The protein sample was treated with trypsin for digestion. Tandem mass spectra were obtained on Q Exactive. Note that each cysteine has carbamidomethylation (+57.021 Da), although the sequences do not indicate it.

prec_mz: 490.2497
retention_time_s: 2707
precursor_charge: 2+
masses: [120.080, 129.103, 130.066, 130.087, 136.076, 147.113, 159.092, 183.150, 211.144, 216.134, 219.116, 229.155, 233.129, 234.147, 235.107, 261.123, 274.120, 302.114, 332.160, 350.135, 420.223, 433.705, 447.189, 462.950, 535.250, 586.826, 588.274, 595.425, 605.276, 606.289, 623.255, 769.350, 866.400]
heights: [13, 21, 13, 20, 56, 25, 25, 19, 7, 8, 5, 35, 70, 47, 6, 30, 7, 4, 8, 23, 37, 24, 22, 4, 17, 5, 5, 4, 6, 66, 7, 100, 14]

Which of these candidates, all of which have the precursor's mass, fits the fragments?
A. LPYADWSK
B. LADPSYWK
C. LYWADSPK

Answer: A
Matched fragment ions of the b and y series: 9 for A, 3 for B and 3 for C.

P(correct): 99%
Peak identities: 129.103 y1-H2O; 130.087 y1-NH3; 136.076 imm(Y); 147.113 y1; 159.092 imm(W); 183.150 a2; 211.144 b2; 216.134 y2-H2O; 233.129 int PY-CO; 234.147 y2; 235.107 int YA; 261.123 int PY; 274.120 int WS; 302.114 int DW; 332.160 int PYA; 350.135 int YAD; 420.223 y3; 433.705 y7^2+; 447.189 int PYAD; 535.250 y4; 588.274 y5-H2O; 606.289 y5; 769.350 y6; 866.400 y7